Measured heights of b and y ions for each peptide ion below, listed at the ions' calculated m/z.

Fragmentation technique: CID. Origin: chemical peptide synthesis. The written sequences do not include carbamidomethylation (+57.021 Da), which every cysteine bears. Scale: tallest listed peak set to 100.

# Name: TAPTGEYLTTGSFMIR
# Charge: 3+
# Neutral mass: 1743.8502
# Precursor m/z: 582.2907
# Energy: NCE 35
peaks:
513.276 [100.0%] [y9(2+)]
710.365 [68.1%] [y6]
786.890 [49.5%] [y14(2+)]
566.312 [37.9%] [y4]
811.413 [30.8%] [y7]
653.344 [30.4%] [y5]
419.243 [26.4%] [y3]
406.210 [24.0%] [y7(2+)]
456.734 [18.1%] [y8(2+)]
912.461 [14.6%] [y8]
557.257 [13.5%] [b6]
833.404 [13.3%] [b8]
288.203 [10.5%] [y2]
934.452 [10.2%] [b9]
720.320 [10.1%] [b7]
173.092 [6.2%] [b2]
594.808 [5.2%] [y10(2+)]
175.119 [3.9%] [y1]
355.686 [3.6%] [y6(2+)]
822.409 [3.4%] [y15(2+)]
327.176 [3.0%] [y5(2+)]
659.329 [2.9%] [y11(2+)]
1035.499 [2.0%] [b10]
738.364 [1.8%] [y13(2+)]
270.145 [1.6%] [b3]
371.193 [1.6%] [b4]
283.660 [1.1%] [y4(2+)]
1025.545 [0.8%] [y9]
428.214 [0.8%] [b5]
1092.521 [0.6%] [b11]
210.125 [0.3%] [y3(2+)]
1326.621 [0.3%] [b13]
1179.553 [0.1%] [b12]
1188.608 [0.1%] [y10]
$$$$

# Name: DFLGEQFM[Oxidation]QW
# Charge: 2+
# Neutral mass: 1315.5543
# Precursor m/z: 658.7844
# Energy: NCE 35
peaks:
1112.472 [100.0%] [b9]
755.318 [95.5%] [y5]
627.260 [81.0%] [y4]
562.251 [65.9%] [b5]
690.309 [56.4%] [b6]
984.413 [45.6%] [b8]
941.382 [44.8%] [y7]
837.378 [34.7%] [b7]
480.191 [33.3%] [y3]
376.187 [21.9%] [b3]
333.156 [18.6%] [y2]
205.097 [17.6%] [y1]
263.103 [17.6%] [b2]
884.361 [14.3%] [y6]
433.208 [12.5%] [b4]
1054.466 [6.0%] [y8]
1201.535 [0.1%] [y9]
$$$$

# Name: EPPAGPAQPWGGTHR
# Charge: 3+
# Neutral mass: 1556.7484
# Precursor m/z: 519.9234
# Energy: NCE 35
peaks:
666.334 [100.0%] [y13(2+)]
582.289 [41.5%] [y11(2+)]
553.778 [37.1%] [y10(2+)]
405.704 [16.0%] [y7(2+)]
617.807 [11.7%] [y12(2+)]
469.733 [2.3%] [y8(2+)]
470.247 [2.3%] [y4]
810.401 [1.4%] [y7]
312.178 [1.3%] [y2]
264.138 [1.0%] [y5(2+)]
527.268 [1.0%] [y5]
748.362 [0.8%] [b8]
505.252 [0.8%] [y9(2+)]
227.103 [0.7%] [b2]
413.226 [0.6%] [y3]
357.178 [0.4%] [y6(2+)]
714.860 [0.3%] [y14(2+)]
620.304 [0.3%] [b7]
175.119 [0.2%] [y1]
452.214 [0.2%] [b5]
713.348 [0.2%] [y6]
395.193 [0.1%] [b4]
207.116 [0.1%] [y3(2+)]
845.415 [0.1%] [b9]
1088.516 [0.1%] [b11]
$$$$

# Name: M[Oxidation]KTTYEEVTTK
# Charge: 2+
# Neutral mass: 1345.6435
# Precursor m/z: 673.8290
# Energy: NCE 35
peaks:
1071.520 [100.0%] [y9]
970.473 [64.0%] [y8]
276.138 [39.3%] [b2]
869.425 [23.0%] [y7]
706.362 [17.7%] [y6]
448.277 [17.0%] [y4]
349.208 [15.7%] [y3]
577.319 [15.4%] [y5]
377.185 [14.3%] [b3]
998.450 [12.6%] [b8]
600.311 [10.8%] [y10(2+)]
600.776 [10.8%] [b10(2+)]
899.382 [7.6%] [b7]
770.339 [6.5%] [b6]
1099.498 [6.2%] [b9]
1200.545 [6.2%] [b10]
248.160 [5.6%] [y2]
478.233 [4.2%] [b4]
1199.615 [2.9%] [y10]
499.729 [2.1%] [b8(2+)]
450.194 [1.5%] [b7(2+)]
485.740 [1.3%] [y8(2+)]
550.252 [0.5%] [b9(2+)]
536.264 [0.4%] [y9(2+)]
435.216 [0.4%] [y7(2+)]
289.163 [0.1%] [y5(2+)]
$$$$

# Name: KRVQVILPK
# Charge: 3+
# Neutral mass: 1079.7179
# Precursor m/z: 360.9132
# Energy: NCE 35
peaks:
476.819 [100.0%] [y8(2+)]
244.166 [88.3%] [y2]
470.334 [88.1%] [y4]
419.287 [57.9%] [b7(2+)]
147.113 [36.8%] [y1]
569.402 [34.1%] [y5]
467.813 [23.7%] [b8(2+)]
235.670 [17.0%] [y4(2+)]
398.768 [12.9%] [y7(2+)]
306.203 [11.0%] [b5(2+)]
724.483 [8.8%] [b6]
285.203 [7.0%] [b2]
285.205 [7.0%] [y5(2+)]
192.640 [5.1%] [b3(2+)]
362.745 [4.6%] [b6(2+)]
611.399 [4.6%] [b5]
384.272 [4.5%] [b3]
512.330 [4.1%] [b4]
179.128 [3.4%] [y3(2+)]
837.567 [2.5%] [b7]
256.669 [1.5%] [b4(2+)]
697.461 [1.4%] [y6]
357.250 [1.2%] [y3]
796.529 [0.8%] [y7]
143.105 [0.4%] [b2(2+)]
122.586 [0.2%] [y2(2+)]
$$$$

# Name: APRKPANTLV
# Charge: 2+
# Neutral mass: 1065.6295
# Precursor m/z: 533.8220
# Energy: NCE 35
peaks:
475.283 [100.0%] [b9(2+)]
453.293 [16.0%] [b4]
418.741 [12.2%] [b8(2+)]
735.426 [6.2%] [b7]
368.217 [4.7%] [b7(2+)]
621.383 [4.7%] [b6]
614.351 [2.9%] [y6]
325.198 [2.9%] [b3]
449.777 [2.2%] [y8(2+)]
498.303 [1.9%] [y9(2+)]
742.446 [1.6%] [y7]
836.474 [1.6%] [b8]
517.298 [1.4%] [y5]
332.218 [1.2%] [y3]
311.195 [1.0%] [b6(2+)]
550.346 [0.8%] [b5]
169.097 [0.7%] [b2]
231.170 [0.7%] [y2]
446.261 [0.6%] [y4]
898.547 [0.4%] [y8]
949.558 [0.4%] [b9]
371.727 [0.2%] [y7(2+)]
275.677 [0.1%] [b5(2+)]
$$$$

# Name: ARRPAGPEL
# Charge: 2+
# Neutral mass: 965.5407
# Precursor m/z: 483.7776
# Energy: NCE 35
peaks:
418.230 [100.0%] [b8(2+)]
583.309 [31.0%] [y6]
384.247 [18.8%] [b3]
358.197 [14.1%] [y3]
739.410 [14.0%] [y7]
415.219 [9.9%] [y4]
353.709 [9.9%] [b7(2+)]
305.183 [6.4%] [b6(2+)]
228.146 [5.6%] [b2]
448.259 [4.6%] [y8(2+)]
276.672 [3.6%] [b5(2+)]
609.358 [2.8%] [b6]
552.336 [2.0%] [b5]
261.145 [1.0%] [y2]
835.453 [0.7%] [b8]
241.153 [0.5%] [b4(2+)]
706.411 [0.5%] [b7]
486.256 [0.3%] [y5]
370.208 [0.2%] [y7(2+)]
$$$$

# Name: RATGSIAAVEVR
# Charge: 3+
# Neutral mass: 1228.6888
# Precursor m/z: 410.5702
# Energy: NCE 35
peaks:
364.706 [100.0%] [b8(2+)]
329.188 [83.4%] [b7(2+)]
329.193 [83.4%] [b3]
502.298 [68.8%] [y4]
573.336 [53.2%] [y5]
586.331 [41.0%] [b6]
322.690 [39.2%] [y6(2+)]
403.230 [29.4%] [y3]
657.368 [26.4%] [b7]
287.171 [23.9%] [y5(2+)]
478.762 [19.9%] [b10(2+)]
728.405 [16.7%] [b8]
251.653 [15.5%] [y4(2+)]
274.187 [13.7%] [y2]
644.373 [11.4%] [y6]
473.247 [10.6%] [b5]
528.296 [7.3%] [b11(2+)]
293.669 [6.6%] [b6(2+)]
175.119 [5.1%] [y1]
379.232 [3.1%] [y7(2+)]
537.301 [2.7%] [y11(2+)]
228.146 [1.8%] [b2]
414.240 [1.7%] [b9(2+)]
386.215 [1.5%] [b4]
451.259 [1.0%] [y9(2+)]
237.127 [0.6%] [b5(2+)]
827.473 [0.4%] [b9]
202.119 [0.3%] [y3(2+)]
757.457 [0.2%] [y7]
956.516 [0.2%] [b10]
$$$$

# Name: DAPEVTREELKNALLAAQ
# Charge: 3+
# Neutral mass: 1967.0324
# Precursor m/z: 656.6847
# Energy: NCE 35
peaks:
875.970 [100.0%] [b16(2+)]
911.489 [74.5%] [b17(2+)]
840.452 [62.5%] [b15(2+)]
783.910 [21.2%] [b14(2+)]
727.368 [5.3%] [b13(2+)]
613.283 [4.6%] [b6]
570.780 [3.6%] [b10(2+)]
634.828 [3.1%] [b11(2+)]
600.335 [3.0%] [y11(2+)]
385.196 [2.9%] [b7(2+)]
1140.553 [2.8%] [b10]
842.965 [2.2%] [y15(2+)]
586.356 [1.8%] [y6]
700.399 [1.5%] [y7]
514.238 [1.3%] [b9(2+)]
828.494 [1.2%] [y8]
218.114 [1.2%] [y2]
769.384 [1.2%] [b7]
402.235 [1.2%] [y4]
289.151 [1.2%] [y3]
691.849 [1.1%] [b12(2+)]
891.491 [1.1%] [y16(2+)]
941.578 [1.0%] [y9]
512.235 [0.9%] [b5]
1027.469 [0.9%] [b9]
515.319 [0.8%] [y5]
284.124 [0.7%] [b3]
898.427 [0.7%] [b8]
678.386 [0.6%] [y12(2+)]
413.167 [0.6%] [b4]
471.293 [0.6%] [y9(2+)]
449.717 [0.4%] [b8(2+)]
1070.620 [0.3%] [y10]
1199.663 [0.2%] [y11]
187.071 [0.2%] [b2]
1268.648 [0.1%] [b11]
1566.812 [0.1%] [b14]
1453.728 [0.1%] [b13]
$$$$

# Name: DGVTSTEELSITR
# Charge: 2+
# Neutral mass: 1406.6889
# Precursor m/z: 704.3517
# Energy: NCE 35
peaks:
476.283 [100.0%] [y4]
1136.579 [98.6%] [y10]
1035.532 [66.1%] [y9]
948.500 [50.5%] [y8]
847.452 [44.5%] [y7]
932.421 [43.0%] [b9]
718.409 [37.8%] [y6]
568.793 [32.7%] [y10(2+)]
389.251 [31.4%] [y3]
589.367 [30.6%] [y5]
373.172 [24.2%] [b4]
276.167 [22.2%] [y2]
1019.453 [21.0%] [b10]
272.124 [17.2%] [b3]
819.337 [13.5%] [b8]
690.294 [10.3%] [b7]
618.328 [9.6%] [y11(2+)]
561.251 [6.4%] [b6]
1233.584 [5.9%] [b12]
460.204 [5.4%] [b5]
1132.537 [4.4%] [b11]
424.230 [4.2%] [y7(2+)]
646.838 [3.9%] [y12(2+)]
474.753 [2.0%] [y8(2+)]
518.269 [1.2%] [y9(2+)]
1235.648 [0.6%] [y11]
$$$$

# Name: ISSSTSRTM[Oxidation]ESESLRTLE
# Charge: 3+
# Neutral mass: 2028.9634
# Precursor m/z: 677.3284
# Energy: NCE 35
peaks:
915.431 [100.0%] [y16(2+)]
941.962 [56.0%] [b17(2+)]
958.947 [54.1%] [y17(2+)]
828.399 [41.1%] [y14(2+)]
871.915 [26.0%] [y15(2+)]
885.420 [19.0%] [b16(2+)]
777.875 [17.7%] [y13(2+)]
718.409 [13.2%] [y6]
834.896 [10.1%] [b15(2+)]
656.308 [8.1%] [y11(2+)]
656.788 [8.1%] [b12(2+)]
847.452 [6.4%] [y7]
518.293 [6.3%] [y4]
719.368 [6.0%] [b7]
734.359 [5.0%] [y12(2+)]
631.377 [4.9%] [y5]
934.484 [4.4%] [y8]
700.304 [3.9%] [b13(2+)]
548.751 [3.5%] [b10(2+)]
820.416 [3.2%] [b8]
756.846 [2.5%] [b14(2+)]
1063.527 [2.1%] [y9]
201.123 [2.0%] [b2]
484.229 [1.6%] [b9(2+)]
375.187 [1.5%] [b4]
476.235 [1.3%] [b5]
967.451 [1.1%] [b9]
532.267 [1.1%] [y9(2+)]
467.746 [0.9%] [y8(2+)]
362.192 [0.9%] [y3]
1096.494 [0.9%] [b10]
563.267 [0.9%] [b6]
359.708 [0.7%] [y6(2+)]
360.188 [0.7%] [b7(2+)]
261.145 [0.7%] [y2]
424.230 [0.5%] [y7(2+)]
1183.526 [0.3%] [b11]
1210.562 [0.2%] [y10]
288.155 [0.2%] [b3]
1312.568 [0.1%] [b12]
316.192 [0.1%] [y5(2+)]
1311.610 [0.1%] [y11]
1655.791 [0.1%] [y14]
$$$$

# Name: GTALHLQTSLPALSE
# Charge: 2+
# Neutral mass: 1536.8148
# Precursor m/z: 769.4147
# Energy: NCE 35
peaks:
516.266 [100.0%] [y5]
1022.563 [98.6%] [b10]
652.372 [30.1%] [b13(2+)]
695.888 [19.0%] [b14(2+)]
629.350 [12.5%] [y6]
1303.737 [11.0%] [b13]
1190.653 [9.9%] [b12]
595.830 [9.5%] [b12(2+)]
909.479 [9.3%] [b9]
721.399 [8.7%] [b7]
822.447 [7.7%] [b8]
817.430 [4.8%] [y8]
348.177 [4.8%] [y3]
716.383 [4.3%] [y7]
235.092 [3.5%] [y2]
593.341 [3.0%] [b6]
740.904 [2.1%] [y14(2+)]
480.257 [2.0%] [b5]
945.489 [1.6%] [y9]
1119.616 [1.2%] [b11]
1058.573 [1.2%] [y10]
1195.632 [1.1%] [y11]
560.311 [1.1%] [b11(2+)]
419.214 [0.7%] [y4]
654.862 [0.7%] [y12(2+)]
511.785 [0.6%] [b10(2+)]
343.198 [0.4%] [b4]
690.380 [0.3%] [y13(2+)]
598.320 [0.2%] [y11(2+)]
1390.769 [0.2%] [b14]
1308.716 [0.1%] [y12]
411.727 [0.1%] [b8(2+)]
230.114 [0.1%] [b3]
361.203 [0.1%] [b7(2+)]
1379.753 [0.1%] [y13]
455.243 [0.1%] [b9(2+)]
$$$$

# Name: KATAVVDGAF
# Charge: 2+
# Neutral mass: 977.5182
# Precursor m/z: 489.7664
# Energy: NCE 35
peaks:
813.446 [100.0%] [b9]
471.293 [44.5%] [b5]
166.086 [31.8%] [y1]
508.240 [30.8%] [y5]
570.361 [29.7%] [b6]
409.172 [16.0%] [y4]
407.227 [11.6%] [b9(2+)]
742.409 [9.1%] [b8]
685.388 [8.0%] [b7]
372.224 [7.3%] [b4]
607.309 [4.6%] [y6]
343.198 [4.5%] [b7(2+)]
294.145 [2.5%] [y3]
237.123 [2.5%] [y2]
678.346 [1.7%] [y7]
301.187 [1.5%] [b3]
779.393 [1.1%] [y8]
200.139 [0.7%] [b2]
285.684 [0.2%] [b6(2+)]
850.430 [0.1%] [y9]
236.150 [0.1%] [b5(2+)]
$$$$

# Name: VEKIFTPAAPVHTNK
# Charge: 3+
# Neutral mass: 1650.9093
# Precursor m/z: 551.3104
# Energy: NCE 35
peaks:
695.383 [100.0%] [y6]
348.195 [67.5%] [y6(2+)]
712.406 [61.7%] [y13(2+)]
467.759 [59.4%] [y9(2+)]
696.388 [47.1%] [b13(2+)]
648.359 [38.5%] [y12(2+)]
470.297 [36.1%] [b4]
591.817 [34.7%] [y11(2+)]
479.274 [31.8%] [b9(2+)]
518.283 [29.7%] [y10(2+)]
443.755 [25.2%] [b8(2+)]
957.540 [22.7%] [b9]
718.413 [22.5%] [b6]
383.714 [21.5%] [y7(2+)]
766.421 [21.0%] [y7]
499.262 [15.2%] [y4]
617.366 [12.3%] [b5]
886.503 [12.0%] [b8]
934.510 [12.0%] [y9]
362.203 [10.6%] [y3]
837.458 [10.0%] [y8]
598.331 [9.8%] [y5]
229.118 [8.7%] [b2]
645.864 [7.7%] [b12(2+)]
357.213 [7.5%] [b3]
753.409 [7.2%] [b14(2+)]
419.233 [7.0%] [y8(2+)]
408.237 [6.8%] [b7(2+)]
776.928 [6.0%] [y14(2+)]
261.156 [5.0%] [y2]
577.334 [4.8%] [b11(2+)]
250.135 [2.4%] [y4(2+)]
299.669 [2.2%] [y5(2+)]
309.186 [1.6%] [b5(2+)]
359.710 [1.5%] [b6(2+)]
1035.558 [0.9%] [y10]
815.466 [0.8%] [b7]
179.110 [0.6%] [b3(2+)]
1153.662 [0.5%] [b11]
$$$$